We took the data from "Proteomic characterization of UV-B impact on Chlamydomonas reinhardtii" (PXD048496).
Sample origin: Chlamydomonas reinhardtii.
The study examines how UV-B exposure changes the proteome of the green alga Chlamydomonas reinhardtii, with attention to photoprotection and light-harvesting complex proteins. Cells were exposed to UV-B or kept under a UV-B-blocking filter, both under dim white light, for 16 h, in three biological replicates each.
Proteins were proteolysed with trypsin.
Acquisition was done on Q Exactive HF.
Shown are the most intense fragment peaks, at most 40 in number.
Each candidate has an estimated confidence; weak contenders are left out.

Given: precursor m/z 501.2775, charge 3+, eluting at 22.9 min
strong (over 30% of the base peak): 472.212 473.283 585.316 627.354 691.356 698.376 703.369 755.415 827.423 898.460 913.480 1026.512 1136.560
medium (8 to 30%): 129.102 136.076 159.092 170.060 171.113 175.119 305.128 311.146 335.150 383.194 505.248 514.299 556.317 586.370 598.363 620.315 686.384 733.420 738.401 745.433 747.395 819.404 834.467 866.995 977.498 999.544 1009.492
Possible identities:
#1 VALIQSAQAM[Oxidation]GIQR	99%
Molecular formula: C63H112N20O20S | Monoisotopic mass: 1500.8082 Da | Precursor mass error: +1.6 ppm | Observed mass: 1500.811 Da
Labelled peaks: [(175.12, "y1"), (473.28, "y4"), (620.32, "y5"), (691.36, "y6"), (171.11, "b2"), (556.32, "y5-CH4SO"), (627.35, "y6-CH4SO"), (755.42, "y7-CH4SO"), (913.48, "y9-CH4SO")]